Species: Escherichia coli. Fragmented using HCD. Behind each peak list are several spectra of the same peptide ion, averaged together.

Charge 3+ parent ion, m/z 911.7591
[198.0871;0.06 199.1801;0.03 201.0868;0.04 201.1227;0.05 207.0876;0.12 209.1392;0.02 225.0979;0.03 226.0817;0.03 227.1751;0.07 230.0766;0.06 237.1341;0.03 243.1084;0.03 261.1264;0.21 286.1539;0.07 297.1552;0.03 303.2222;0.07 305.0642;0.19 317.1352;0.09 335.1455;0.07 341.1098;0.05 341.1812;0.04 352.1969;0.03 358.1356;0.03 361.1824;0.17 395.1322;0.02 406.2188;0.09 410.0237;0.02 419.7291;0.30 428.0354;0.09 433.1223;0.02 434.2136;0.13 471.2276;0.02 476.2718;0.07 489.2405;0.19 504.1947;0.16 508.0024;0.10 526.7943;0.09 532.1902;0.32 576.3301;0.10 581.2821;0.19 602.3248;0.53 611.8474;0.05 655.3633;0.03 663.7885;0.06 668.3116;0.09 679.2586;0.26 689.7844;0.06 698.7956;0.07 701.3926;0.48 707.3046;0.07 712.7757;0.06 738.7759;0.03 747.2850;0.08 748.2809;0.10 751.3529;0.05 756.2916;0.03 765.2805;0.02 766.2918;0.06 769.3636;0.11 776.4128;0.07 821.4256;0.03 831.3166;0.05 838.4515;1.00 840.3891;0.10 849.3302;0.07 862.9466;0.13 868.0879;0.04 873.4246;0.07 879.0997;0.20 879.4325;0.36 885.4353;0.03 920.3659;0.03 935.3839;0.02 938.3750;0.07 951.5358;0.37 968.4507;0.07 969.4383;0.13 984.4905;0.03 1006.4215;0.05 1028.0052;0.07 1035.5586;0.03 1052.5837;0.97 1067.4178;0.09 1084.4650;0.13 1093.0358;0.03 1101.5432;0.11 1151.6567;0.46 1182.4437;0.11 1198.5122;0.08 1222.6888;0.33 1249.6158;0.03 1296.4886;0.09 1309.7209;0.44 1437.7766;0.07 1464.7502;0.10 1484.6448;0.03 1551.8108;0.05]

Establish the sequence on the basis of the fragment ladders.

For the precursor at m/z 911.7591 in charge state 3+, the neutral mass is 2732.255 Da.

y ladder (C-terminus first), start = water + proton (19.018):
y? 361.1824: +342.1646 = perhaps R + W (order unknown)
y? 489.2405: +128.0581 = Q
y? 602.3248: +113.0843 = L/I
y? 701.3926: +99.0678 = V
y? 838.4515: +137.0589 = H
y? 951.5358: +113.0843 = L/I
y? 1052.5837: +101.0479 = T
y? 1151.6567: +99.0730 = V
y? 1222.6888: +71.0321 = A
y? 1309.7209: +87.0321 = S
y? 1437.7766: +128.0557 = Q
y? 1551.8108: +114.0342 = N
Gap from the last y ion to MH+: 1181.45 = residues left unassigned

The b series is read from the N-terminus and starts from a proton (1.007):
b? 305.0642: +304.0569 = residues left unassigned
b? 433.1223: +128.0581 = Q
b? 532.1902: +99.0679 = V
b? 679.2586: +147.0684 = F
b? 766.2918: +87.0332 = S
b? 938.3750: +172.0832 = perhaps A + T (order unknown)
b? 1067.4178: +129.0428 = E
b? 1182.4437: +115.0259 = D
b? 1296.4886: +114.0449 = N

Combined: [304.0569]QVFS[172.0832]EDNQSAVTLHVLQ[342.1646]. These steps give only the mass of each gap. I and L are not distinguished.

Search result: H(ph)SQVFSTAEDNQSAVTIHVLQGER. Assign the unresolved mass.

304.0569 = H(ph)S (calculated 304.057)
172.0832 = TA (calculated 172.085)
342.1646 = GER (calculated 342.165)
Total: 2732.256 Da calculated, 2732.255 Da from the precursor.

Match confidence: very strong
Marked peaks:
- 201.0868: AE internal
- 201.1227: VT internal
- 209.1392: HV-CO internal
- 230.0766: DN internal
- 237.1341: HV internal
- 243.1084: NQ internal
- 286.1539: y2-H2O
- 305.0642: b2
- 352.1969: TIH internal
- 358.1356: DNQ internal
- 361.1824: y3
- 419.7291: y7^2
- 433.1223: b3
- 471.2276: y4-H2O
- 476.2718: y8^2
- 489.2405: y4
- 504.1947: a4
- 526.7943: y9^2
- 532.1902: b4
- 576.3301: y10^2
- 602.3248: y5
- 611.8474: y11^2
- 655.3633: y12^2
- 679.2586: b5
- 701.3926: y6
- 712.7757: b12^2
- 747.2850: b13-H2O^2
- 748.2809: b6-H2O
- 756.2916: b13^2
- 766.2918: b6
- 776.4128: y14^2
- 821.4256: y7-NH3
- 838.4515: y7
- 849.3302: b7-H2O
- 879.0997: precursor-H3PO4^3
- 879.4325: precursor-H3PO4^3+i
- 920.3659: b8-H2O
- 938.3750: b8
- 951.5358: y8
- 984.4905: y18^2
- 1028.0052: y19^2
- 1035.5586: y9-NH3
- 1052.5837: y9
- 1067.4178: b9
- 1093.0358: y20-NH3^2
- 1101.5432: y20^2
- 1151.6567: y10
- 1182.4437: b10
- 1222.6888: y11
- 1249.6158: y23-H2O^2
- 1296.4886: b11
- 1309.7209: y12
- 1437.7766: y13
- 1551.8108: y14